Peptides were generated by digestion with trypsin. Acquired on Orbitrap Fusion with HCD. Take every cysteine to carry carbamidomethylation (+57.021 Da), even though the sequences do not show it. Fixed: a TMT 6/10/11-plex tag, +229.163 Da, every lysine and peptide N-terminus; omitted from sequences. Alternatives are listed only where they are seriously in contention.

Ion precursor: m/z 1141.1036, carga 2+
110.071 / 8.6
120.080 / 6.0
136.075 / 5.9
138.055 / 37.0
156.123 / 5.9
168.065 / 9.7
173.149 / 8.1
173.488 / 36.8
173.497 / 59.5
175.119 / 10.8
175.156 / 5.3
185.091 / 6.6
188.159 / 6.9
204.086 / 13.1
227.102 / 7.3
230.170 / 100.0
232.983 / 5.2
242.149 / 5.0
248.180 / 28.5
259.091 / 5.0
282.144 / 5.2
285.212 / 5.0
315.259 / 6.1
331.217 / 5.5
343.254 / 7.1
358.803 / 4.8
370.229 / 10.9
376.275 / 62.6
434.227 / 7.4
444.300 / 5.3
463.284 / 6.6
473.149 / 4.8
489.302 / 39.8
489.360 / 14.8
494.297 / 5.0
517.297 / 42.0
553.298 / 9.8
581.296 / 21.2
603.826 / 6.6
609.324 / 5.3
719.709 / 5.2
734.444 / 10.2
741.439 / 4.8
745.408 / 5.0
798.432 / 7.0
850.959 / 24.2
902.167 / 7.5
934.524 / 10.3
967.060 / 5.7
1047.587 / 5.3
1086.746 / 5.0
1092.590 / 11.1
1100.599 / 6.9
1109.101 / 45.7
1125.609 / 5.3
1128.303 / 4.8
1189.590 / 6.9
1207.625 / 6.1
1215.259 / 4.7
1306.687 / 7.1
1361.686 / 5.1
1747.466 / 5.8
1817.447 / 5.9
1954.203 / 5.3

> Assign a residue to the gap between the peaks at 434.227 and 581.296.
Gap 147.069: phenylalanine (F), residue mass 147.068.

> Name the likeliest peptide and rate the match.
M[Oxidation]GFPPSIVDSAAENMIK 0.99

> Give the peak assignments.
120.080: immonium F; 230.170: intact tag; 282.144: PPS internal; 370.229: b2-CH4SO; 376.275: y1; 434.227: b2; 489.360: y2; 494.297: PPSIV internal; 517.297: b3-CH4SO; 553.298: a3; 581.296: b3; 609.324: PPSIVD internal; 734.444: y4; 798.432: b6-CH4SO; 850.959: y14²⁺; 934.524: y6; 1092.590: y8; 1109.101: p-CH4SO²⁺; 1125.609: b9-CH4SO; 1207.625: y9; 1306.687: y10

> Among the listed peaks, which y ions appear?
y1, y2, y4, y6, y8, y9, y10 and y14.

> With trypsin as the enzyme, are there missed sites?
None were missed.

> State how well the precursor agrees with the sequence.
The m/z should be 1141.1023 in theory, so the error is +1.2 ppm.

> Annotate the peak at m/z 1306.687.
m/z: 1306.687 | Ion: y10 | Description: the last 10 residues (VDSAAENMIK), charge 1+